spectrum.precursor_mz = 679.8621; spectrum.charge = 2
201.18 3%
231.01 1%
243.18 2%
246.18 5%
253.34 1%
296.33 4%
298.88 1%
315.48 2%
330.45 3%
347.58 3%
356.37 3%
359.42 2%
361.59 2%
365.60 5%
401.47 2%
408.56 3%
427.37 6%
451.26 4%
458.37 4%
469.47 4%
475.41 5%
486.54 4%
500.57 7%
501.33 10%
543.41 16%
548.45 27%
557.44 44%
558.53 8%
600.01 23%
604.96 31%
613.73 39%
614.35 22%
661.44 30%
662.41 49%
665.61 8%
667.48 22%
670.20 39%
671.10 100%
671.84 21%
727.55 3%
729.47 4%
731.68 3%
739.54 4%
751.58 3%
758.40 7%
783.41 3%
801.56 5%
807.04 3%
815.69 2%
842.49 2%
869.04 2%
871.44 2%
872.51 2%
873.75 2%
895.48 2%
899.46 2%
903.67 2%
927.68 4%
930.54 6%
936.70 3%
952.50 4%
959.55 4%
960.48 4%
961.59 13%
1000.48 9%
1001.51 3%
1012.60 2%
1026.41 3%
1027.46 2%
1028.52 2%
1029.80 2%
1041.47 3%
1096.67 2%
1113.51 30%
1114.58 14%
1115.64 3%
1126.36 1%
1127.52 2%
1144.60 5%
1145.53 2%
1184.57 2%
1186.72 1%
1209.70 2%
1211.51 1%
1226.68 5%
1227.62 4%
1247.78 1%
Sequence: EISEVEALELAR (tentative, 50%)
Matched peaks: [(246.18, "y2"), (359.42, "y3"), (801.56, "y7"), (243.18, "b2"), (758.40, "b7"), (871.44, "b8"), (1000.48, "b9"), (1113.51, "b10"), (783.41, "y7-H2O"), (1012.60, "y9-NH3"), (671.10, "prec-H2O^2"), (671.84, "prec-NH3^2"), (1001.51, "b9 13C"), (1114.58, "b10 13C")]

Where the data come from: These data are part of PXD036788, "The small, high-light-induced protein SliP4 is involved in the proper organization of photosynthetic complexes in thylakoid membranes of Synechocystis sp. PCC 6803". Sample organism: Synechocystis sp. PCC 6803. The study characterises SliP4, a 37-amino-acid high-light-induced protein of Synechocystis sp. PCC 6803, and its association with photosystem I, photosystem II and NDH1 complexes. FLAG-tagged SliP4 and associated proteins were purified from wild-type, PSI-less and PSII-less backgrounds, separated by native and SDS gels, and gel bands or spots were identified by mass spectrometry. Digestion protease: trypsin. Spectra from LTQ Orbitrap Velos. Low-resolution MS/MS; allow 0.5 m/z on fragment masses.